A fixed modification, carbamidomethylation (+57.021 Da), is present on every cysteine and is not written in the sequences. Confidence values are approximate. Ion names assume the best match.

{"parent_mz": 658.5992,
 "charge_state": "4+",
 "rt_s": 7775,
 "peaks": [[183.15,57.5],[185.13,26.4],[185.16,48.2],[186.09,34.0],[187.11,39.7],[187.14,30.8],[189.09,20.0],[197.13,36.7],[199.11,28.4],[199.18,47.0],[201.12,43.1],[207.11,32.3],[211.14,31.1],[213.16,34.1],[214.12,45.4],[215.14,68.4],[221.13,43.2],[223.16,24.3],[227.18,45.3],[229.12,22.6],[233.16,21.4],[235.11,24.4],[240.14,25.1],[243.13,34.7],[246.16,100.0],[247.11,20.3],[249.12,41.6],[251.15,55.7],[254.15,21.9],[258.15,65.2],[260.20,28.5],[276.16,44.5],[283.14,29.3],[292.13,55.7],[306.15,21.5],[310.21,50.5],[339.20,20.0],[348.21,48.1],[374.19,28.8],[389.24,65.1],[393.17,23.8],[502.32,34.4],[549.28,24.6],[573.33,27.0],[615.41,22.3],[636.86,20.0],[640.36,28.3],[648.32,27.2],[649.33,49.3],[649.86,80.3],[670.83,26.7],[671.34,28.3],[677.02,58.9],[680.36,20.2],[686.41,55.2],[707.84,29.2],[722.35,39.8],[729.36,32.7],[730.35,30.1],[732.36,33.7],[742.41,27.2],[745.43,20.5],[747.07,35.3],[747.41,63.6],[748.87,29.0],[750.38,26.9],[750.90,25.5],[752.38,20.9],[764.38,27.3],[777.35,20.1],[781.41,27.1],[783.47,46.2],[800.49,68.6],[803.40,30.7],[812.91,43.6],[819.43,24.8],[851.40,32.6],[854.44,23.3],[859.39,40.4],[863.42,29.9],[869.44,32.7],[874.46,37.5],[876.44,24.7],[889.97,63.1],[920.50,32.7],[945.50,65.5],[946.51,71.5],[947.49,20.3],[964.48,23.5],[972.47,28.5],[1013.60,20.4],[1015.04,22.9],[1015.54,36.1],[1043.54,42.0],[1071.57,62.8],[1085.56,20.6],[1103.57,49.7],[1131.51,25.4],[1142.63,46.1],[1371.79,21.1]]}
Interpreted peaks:
* 276.16 = y2
* 389.24 = y3
* 502.32 = y4
* 615.41 = y5
* 800.49 = y7
* 1013.60 = y9
* 1142.63 = y10
* 640.36 = y11(2+)
* 750.38 = y13(2+)
* 854.44 = y15(2+)
* 889.97 = y16(2+)
* 946.51 = y17(2+)
* 1015.04 = y18(2+)
* 677.02 = y18(3+)
* 1071.57 = y19(2+)
* 747.07 = y20(3+)
* 292.13 = b3
* 393.17 = b4
* 648.32 = b12(2+)
* 258.15 = y2-H2O
* 783.47 = y7-NH3
* 722.35 = b7-H2O
* 306.15 = internal GFT
* 348.21 = internal PLH
* 747.41 = y20(3+)+i
* 1015.54 = y18(2+)+i
Best match: SGFTPLHIAAHYGHENVGQLLLEK (confidence 0.99)
Molecular formula: C120H183N33O34
Monoisotopic mass: 2630.3605 Da
Precursor mass error: +2.7 ppm
Matched intensity: 31%
Bonds covered: 17 of 23
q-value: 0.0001
Protein match: AO13 ankyrin (unc-44, Q17343)
Taxon: Caenorhabditis elegans

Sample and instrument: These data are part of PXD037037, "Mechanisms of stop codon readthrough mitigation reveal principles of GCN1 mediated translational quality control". Organisms in this study: Caenorhabditis elegans and Homo sapiens. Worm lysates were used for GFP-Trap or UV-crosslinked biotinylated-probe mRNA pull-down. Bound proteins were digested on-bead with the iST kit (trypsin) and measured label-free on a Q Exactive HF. The proteins were cleaved with trypsin. MS/MS on Q Exactive HF, fragmentation by HCD.